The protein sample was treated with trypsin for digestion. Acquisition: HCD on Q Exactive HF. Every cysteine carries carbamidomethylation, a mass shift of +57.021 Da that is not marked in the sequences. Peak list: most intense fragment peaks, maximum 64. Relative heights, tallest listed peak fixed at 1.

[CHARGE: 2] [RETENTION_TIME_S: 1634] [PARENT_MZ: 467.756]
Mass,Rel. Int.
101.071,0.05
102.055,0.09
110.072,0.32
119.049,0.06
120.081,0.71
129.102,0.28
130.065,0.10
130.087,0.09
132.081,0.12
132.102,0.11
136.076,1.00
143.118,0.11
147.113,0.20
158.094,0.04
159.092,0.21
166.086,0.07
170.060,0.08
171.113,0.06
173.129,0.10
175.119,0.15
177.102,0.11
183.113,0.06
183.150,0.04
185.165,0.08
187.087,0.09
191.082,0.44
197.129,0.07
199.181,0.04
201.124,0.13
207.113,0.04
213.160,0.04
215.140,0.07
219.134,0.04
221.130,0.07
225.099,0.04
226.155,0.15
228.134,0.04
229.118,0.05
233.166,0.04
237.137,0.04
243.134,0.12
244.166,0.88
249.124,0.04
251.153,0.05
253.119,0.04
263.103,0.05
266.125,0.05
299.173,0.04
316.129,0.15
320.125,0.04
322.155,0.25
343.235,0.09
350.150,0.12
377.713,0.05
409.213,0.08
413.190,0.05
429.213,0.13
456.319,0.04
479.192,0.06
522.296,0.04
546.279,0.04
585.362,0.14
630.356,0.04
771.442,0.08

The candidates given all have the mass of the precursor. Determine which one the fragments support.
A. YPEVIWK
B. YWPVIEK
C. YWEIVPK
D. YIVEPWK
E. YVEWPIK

Answer: C (YWEIVPK).

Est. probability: 0.99
Peak annotations:
- E immonium, 102.055
- y1-H2O, 129.102
- y1-NH3, 130.087
- Y immonium, 136.076
- y1, 147.113
- W immonium, 159.092
- y2-H2O, 226.155
- y2, 244.166
- a2, 322.155
- y3, 343.235
- b2, 350.150
- y6-NH3++, 377.713
- WEI internal, 429.213
- y4, 456.319
- b3, 479.192
- y5, 585.362
- y6, 771.442